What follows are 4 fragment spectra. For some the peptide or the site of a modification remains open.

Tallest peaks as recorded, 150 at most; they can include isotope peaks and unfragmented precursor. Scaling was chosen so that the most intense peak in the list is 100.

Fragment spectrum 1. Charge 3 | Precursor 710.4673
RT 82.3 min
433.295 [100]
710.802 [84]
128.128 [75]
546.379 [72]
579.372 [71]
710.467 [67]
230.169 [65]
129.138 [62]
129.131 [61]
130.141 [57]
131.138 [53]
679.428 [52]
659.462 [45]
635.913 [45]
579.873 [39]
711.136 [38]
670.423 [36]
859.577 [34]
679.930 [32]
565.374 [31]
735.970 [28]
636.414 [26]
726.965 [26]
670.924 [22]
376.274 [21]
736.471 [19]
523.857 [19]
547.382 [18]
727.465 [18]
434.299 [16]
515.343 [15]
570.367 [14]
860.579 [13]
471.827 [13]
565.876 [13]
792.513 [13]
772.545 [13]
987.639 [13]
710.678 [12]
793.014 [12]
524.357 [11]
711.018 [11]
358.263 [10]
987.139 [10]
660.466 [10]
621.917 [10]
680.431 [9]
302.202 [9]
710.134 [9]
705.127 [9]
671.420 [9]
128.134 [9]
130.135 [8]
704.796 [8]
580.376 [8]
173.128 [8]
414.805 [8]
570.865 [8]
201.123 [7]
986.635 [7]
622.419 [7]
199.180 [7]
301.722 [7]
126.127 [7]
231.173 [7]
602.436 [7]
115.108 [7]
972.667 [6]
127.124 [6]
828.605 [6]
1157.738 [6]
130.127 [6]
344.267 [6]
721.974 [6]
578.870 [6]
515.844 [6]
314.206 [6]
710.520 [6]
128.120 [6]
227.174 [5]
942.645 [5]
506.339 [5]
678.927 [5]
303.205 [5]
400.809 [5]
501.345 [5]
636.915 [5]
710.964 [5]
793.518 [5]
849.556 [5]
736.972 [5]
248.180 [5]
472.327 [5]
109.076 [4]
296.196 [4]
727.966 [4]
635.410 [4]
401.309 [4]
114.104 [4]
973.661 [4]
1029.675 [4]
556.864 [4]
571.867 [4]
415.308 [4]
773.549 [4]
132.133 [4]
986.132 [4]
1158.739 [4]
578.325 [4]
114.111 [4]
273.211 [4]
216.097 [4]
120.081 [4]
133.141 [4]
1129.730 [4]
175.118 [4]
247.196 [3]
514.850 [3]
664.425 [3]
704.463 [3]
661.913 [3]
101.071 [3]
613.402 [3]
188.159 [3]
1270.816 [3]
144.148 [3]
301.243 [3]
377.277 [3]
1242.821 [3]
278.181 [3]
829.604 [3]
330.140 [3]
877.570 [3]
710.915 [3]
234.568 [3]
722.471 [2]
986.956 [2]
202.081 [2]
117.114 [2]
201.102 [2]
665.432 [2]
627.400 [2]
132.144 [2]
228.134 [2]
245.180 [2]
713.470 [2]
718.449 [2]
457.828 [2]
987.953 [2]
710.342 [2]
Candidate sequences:
1. [+229.1629]-GLIRTTVGQTRLLIK[+229.1629] isolated at M+2 | fairly high, 85%
Share of listed intensity explained: 39%
Source protein: Disks large-associated protein 5 (Dlgap5, Q8K4R9)
Precursor neutral mass: 2128.380 Da (M+2 peak)
Residues the ladder does not order: G1-T5, T6-V7, G8-Q9, T10-R11
Labelled peaks: 101.071 is imm Q | 126.127 is tag reporter | 127.124 is tag reporter | 128.128 is tag reporter | 128.134 is tag reporter | 129.131 is tag reporter | 129.138 is tag reporter | 130.135 is tag reporter | 130.141 is tag reporter | 131.138 is tag reporter | 230.169 is cleaved tag | 231.173 is cleaved tag isotope | 245.180 is y(2)^2 | 301.722 is y(3)^2 | 358.263 is y(4)^2 | 376.274 is y(1) | 377.277 is y(1) isotope | 570.367 is y(8)-H2O^2 | 570.865 is y(8)-H2O^2 isotope | 579.372 is y(8)^2 | 579.873 is y(8)^2 isotope | 580.376 is y(8)^2 2nd isotope | 602.436 is y(3) | 670.423 is y(10)-H2O^2 | 670.924 is y(10)-H2O^2 isotope | 671.420 is y(10)-H2O^2 2nd isotope | 679.428 is y(10)^2 | 679.930 is y(10)^2 isotope | 680.431 is y(10)^2 2nd isotope | 972.667 is y(6) | 1157.738 is y(8) | 1158.739 is y(8) isotope

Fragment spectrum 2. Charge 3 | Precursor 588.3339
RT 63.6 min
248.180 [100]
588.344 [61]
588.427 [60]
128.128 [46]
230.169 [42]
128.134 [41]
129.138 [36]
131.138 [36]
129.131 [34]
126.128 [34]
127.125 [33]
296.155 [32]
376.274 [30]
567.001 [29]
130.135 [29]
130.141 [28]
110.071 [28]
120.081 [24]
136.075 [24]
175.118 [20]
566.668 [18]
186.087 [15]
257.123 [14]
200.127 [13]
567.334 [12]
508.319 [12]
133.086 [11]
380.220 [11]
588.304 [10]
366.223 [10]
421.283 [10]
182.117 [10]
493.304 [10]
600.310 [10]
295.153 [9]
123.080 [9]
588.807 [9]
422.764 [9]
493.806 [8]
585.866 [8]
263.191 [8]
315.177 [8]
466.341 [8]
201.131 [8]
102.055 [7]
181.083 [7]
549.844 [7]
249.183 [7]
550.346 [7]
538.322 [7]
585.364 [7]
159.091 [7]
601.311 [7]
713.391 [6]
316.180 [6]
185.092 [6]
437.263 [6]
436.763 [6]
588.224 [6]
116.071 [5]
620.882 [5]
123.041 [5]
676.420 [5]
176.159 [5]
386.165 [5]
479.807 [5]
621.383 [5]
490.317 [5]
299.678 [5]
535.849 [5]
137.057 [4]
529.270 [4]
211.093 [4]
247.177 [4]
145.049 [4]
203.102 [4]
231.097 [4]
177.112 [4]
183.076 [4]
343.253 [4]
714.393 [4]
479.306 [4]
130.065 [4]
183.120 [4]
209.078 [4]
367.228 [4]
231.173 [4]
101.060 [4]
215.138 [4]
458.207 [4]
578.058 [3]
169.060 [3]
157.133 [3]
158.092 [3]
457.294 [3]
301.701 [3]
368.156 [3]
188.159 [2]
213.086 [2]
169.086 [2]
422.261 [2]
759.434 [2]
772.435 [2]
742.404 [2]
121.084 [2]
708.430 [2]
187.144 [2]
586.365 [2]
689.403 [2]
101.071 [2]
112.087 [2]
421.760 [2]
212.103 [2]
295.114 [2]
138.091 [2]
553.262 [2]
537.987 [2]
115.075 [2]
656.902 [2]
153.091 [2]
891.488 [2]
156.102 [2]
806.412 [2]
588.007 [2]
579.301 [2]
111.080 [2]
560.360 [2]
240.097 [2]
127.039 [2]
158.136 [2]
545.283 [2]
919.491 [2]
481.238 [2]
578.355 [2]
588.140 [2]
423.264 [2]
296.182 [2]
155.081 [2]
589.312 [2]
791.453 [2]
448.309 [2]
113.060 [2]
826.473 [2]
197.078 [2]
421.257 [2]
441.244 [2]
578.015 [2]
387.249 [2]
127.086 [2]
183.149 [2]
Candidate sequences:
1. [+229.1629]-RPFELLIAAAM[+15.9949]ER isolated at M+1 | low, 55%
Precursor neutral mass: 1761.980 Da (M+1 peak)
Labelled peaks: 102.055 is imm E | 112.087 is imm R-NH3 | 120.081 is imm F | 121.084 is imm F isotope | 126.128 is tag reporter | 127.125 is tag reporter | 128.128 is tag reporter | 128.134 is tag reporter | 129.131 is tag reporter | 129.138 is tag reporter | 130.135 is tag reporter | 130.141 is tag reporter | 131.138 is tag reporter | 158.092 is y(1)-NH3 | 175.118 is y(1) | 230.169 is cleaved tag | 231.173 is cleaved tag isotope | 380.220 is b(4)^2 | 436.763 is b(5)^2 | 437.263 is b(5)^2 isotope | 493.304 is b(6)^2 | 493.806 is b(6)^2 isotope | 529.270 is y(5)-CH4SO | 549.844 is b(7)^2 | 550.346 is b(7)^2 isotope | 566.668 is prec-CH4SO^3 | 567.001 is prec-CH4SO^3 isotope | 567.334 is prec-CH4SO^3 2nd isotope | 585.364 is b(8)^2 | 585.866 is b(8)^2 isotope | 586.365 is b(8)^2 2nd isotope | 600.310 is y(6)-CH4SO | 601.311 is y(6)-CH4SO isotope | 620.882 is b(9)^2 | 621.383 is b(9)^2 isotope | 713.391 is y(7)-CH4SO | 714.393 is y(7)-CH4SO isotope | 742.404 is b(4)-NH3 | 759.434 is b(4) | 826.473 is y(8)-CH4SO

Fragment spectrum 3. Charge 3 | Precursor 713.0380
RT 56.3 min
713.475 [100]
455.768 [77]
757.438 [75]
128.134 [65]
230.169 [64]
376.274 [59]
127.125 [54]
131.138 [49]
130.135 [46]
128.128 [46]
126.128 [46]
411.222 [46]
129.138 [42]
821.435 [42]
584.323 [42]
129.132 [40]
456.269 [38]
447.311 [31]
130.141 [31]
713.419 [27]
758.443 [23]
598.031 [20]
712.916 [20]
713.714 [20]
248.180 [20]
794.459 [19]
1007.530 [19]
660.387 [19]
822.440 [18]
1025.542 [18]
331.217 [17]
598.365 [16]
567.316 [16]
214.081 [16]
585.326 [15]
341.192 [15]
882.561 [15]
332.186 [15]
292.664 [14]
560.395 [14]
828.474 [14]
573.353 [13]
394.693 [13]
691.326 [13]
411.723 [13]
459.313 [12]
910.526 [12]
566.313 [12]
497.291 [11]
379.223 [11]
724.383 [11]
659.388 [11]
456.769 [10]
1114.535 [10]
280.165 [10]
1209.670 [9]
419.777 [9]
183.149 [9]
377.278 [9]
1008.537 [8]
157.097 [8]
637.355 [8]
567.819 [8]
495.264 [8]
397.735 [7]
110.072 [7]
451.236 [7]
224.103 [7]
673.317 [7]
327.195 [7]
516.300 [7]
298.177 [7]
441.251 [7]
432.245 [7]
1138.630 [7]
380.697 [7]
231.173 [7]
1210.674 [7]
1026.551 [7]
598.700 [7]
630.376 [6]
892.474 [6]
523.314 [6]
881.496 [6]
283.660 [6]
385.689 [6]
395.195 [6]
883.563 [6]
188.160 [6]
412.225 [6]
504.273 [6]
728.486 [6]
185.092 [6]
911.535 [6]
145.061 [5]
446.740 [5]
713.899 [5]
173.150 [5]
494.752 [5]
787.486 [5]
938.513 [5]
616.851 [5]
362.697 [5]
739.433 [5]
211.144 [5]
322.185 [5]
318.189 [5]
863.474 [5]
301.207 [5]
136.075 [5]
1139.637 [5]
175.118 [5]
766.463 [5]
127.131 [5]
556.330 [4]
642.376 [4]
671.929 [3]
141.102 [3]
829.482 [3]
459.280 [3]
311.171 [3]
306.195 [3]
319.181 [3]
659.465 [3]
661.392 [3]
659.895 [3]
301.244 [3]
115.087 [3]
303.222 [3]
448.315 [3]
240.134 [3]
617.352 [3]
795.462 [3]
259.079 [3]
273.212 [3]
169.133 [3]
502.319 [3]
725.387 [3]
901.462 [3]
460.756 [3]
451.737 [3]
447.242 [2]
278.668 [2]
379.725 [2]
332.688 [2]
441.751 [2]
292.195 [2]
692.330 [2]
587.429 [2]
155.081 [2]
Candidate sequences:
1. [+229.1629]-TP[+15.9949]C[+57.0215]SPLSGSLAPSNM[+15.9949]K[+229.1629] | medium, 75%
Precursor neutral mass: 2136.092 Da
Labelled peaks: 126.128 is tag reporter | 127.125 is tag reporter | 127.131 is tag reporter | 128.128 is tag reporter | 128.134 is tag reporter | 129.132 is tag reporter | 129.138 is tag reporter | 130.135 is tag reporter | 130.141 is tag reporter | 131.138 is tag reporter | 230.169 is cleaved tag | 231.173 is cleaved tag isotope | 280.165 is SPL-H2O internal | 298.177 is SPL internal | 303.222 is a(1) | 319.181 is y(3)^2 | 331.217 is b(1) | 362.697 is y(4)^2 | 376.274 is y(1) | 377.278 is y(1) isotope | 379.223 is y(5)-CH4SO^2 | 379.725 is y(5)-CH4SO^2 isotope | 411.222 is y(5)^2 | 411.723 is y(5)^2 isotope | 412.225 is y(5)^2 2nd isotope | 446.740 is y(6)^2 | 447.242 is y(6)^2 isotope | 459.313 is y(2)-CH4SO | 523.314 is y(2) | 573.353 is y(3)-CH4SO | 637.355 is y(3) | 660.387 is y(4)-CH4SO | 661.392 is y(4)-CH4SO isotope | 673.317 is b(4)-H2O | 691.326 is b(4) | 692.330 is b(4) isotope | 724.383 is y(4) | 725.387 is y(4) isotope | 757.438 is y(5)-CH4SO | 758.443 is y(5)-CH4SO isotope | 821.435 is y(5) | 822.440 is y(5) isotope | 828.474 is y(6)-CH4SO | 829.482 is y(6)-CH4SO isotope | 892.474 is y(6) | 901.462 is b(6) | 1114.535 is b(9)-H2O

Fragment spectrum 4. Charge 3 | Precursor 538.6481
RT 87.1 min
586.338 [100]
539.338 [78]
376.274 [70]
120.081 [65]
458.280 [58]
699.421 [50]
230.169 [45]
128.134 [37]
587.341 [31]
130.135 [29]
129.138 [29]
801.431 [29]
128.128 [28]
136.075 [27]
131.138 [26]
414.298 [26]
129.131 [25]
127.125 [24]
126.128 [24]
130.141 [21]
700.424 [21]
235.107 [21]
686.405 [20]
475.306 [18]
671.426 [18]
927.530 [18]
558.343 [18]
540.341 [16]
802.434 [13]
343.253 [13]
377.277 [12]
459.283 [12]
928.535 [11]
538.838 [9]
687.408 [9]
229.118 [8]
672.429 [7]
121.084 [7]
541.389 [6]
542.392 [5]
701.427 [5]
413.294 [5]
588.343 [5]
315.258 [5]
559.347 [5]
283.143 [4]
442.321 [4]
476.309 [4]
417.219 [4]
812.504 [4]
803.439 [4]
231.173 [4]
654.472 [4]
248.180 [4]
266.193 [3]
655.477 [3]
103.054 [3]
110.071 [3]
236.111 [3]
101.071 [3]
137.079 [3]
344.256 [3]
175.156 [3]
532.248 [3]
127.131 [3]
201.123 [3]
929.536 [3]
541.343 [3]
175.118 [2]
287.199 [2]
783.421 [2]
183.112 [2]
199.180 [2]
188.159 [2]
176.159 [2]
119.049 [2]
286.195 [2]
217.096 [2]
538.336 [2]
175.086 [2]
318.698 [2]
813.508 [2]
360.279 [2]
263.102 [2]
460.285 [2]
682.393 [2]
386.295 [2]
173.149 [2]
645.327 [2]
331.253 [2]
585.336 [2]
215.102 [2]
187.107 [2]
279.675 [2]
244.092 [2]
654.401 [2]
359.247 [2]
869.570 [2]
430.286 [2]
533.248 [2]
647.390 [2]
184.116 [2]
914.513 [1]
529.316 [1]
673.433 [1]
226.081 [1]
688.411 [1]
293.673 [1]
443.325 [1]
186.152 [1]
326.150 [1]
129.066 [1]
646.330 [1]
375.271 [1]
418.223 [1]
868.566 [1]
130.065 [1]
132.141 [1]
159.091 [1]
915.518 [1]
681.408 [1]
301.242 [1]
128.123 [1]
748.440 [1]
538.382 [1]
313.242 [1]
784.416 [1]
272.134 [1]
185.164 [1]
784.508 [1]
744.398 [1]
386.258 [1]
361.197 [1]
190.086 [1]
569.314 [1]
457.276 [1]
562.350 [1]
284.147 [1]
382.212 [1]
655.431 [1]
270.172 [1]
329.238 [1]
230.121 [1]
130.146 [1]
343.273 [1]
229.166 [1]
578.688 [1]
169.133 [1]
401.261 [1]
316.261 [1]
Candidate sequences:
1. [+229.1629]-LDQLIDFYK[+229.1629] isolated at M+1 | high, 99%
Share of listed intensity explained: 77%
Source protein: Phosphatidylinositol 3,4,5-trisphosphate 5-phosphatase 1 (Inpp5d, Q9ES52)
Precursor neutral mass: 1612.922 Da (M+1 peak)
Residues the ladder does not order: none
Labelled peaks: 101.071 is imm Q | 120.081 is imm F | 121.084 is imm F isotope | 126.128 is tag reporter | 127.125 is tag reporter | 127.131 is tag reporter | 128.123 is tag reporter | 128.128 is tag reporter | 128.134 is tag reporter | 129.131 is tag reporter | 129.138 is tag reporter | 130.135 is tag reporter | 130.141 is tag reporter | 130.146 is tag reporter | 131.138 is tag reporter | 132.141 is tag reporter isotope | 136.075 is imm Y | 137.079 is imm Y isotope | 201.123 is ID-CO internal | 229.118 is ID internal | 230.121 is ID internal isotope | 230.169 is cleaved tag | 231.173 is cleaved tag isotope | 235.107 is DF-CO internal | 236.111 is DF-CO internal isotope | 244.092 is DQ internal | 263.102 is DF internal | 270.172 is y(2)^2 | 315.258 is a(1) | 316.261 is a(1) isotope | 343.253 is b(1) | 344.256 is b(1) isotope | 359.247 is y(1)-NH3 | 376.274 is y(1) | 377.277 is y(1) isotope | 430.286 is a(2) | 458.280 is b(2) | 459.283 is b(2) isotope | 460.285 is b(2) 2nd isotope | 558.343 is a(3) | 559.347 is a(3) isotope | 569.314 is b(3)-NH3 | 586.338 is b(3) | 587.341 is b(3) isotope | 588.343 is b(3) 2nd isotope | 671.426 is a(4) | 672.429 is a(4) isotope | 673.433 is a(4) 2nd isotope | 681.408 is b(4)-H2O | 682.393 is b(4)-NH3 | 686.405 is y(3) | 687.408 is y(3) isotope | 688.411 is y(3) 2nd isotope | 699.421 is b(4) | 700.424 is b(4) isotope | 701.427 is b(4) 2nd isotope | 783.421 is y(4)-H2O | 784.508 is a(5) | 801.431 is y(4) | 802.434 is y(4) isotope | 803.439 is y(4) 2nd isotope | 812.504 is b(5) | 813.508 is b(5) isotope | 914.513 is y(5) | 915.518 is y(5) isotope | 927.530 is b(6) | 928.535 is b(6) isotope | 929.536 is b(6) 2nd isotope

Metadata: Species: Mus musculus. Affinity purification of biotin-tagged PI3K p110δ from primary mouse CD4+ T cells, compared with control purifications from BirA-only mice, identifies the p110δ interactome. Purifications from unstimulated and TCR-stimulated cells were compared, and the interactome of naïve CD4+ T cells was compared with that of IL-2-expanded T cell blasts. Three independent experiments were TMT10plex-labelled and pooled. Recorded for this sample: material: CD4+ T cell blasts; extract: streptavidin affinity purification; mixed: p110δ-AviTag vs control pull-down, unstimulated vs TCR-stimulated. Enzymatic digestion was performed using trypsin. Measured on Q Exactive Plus (HCD).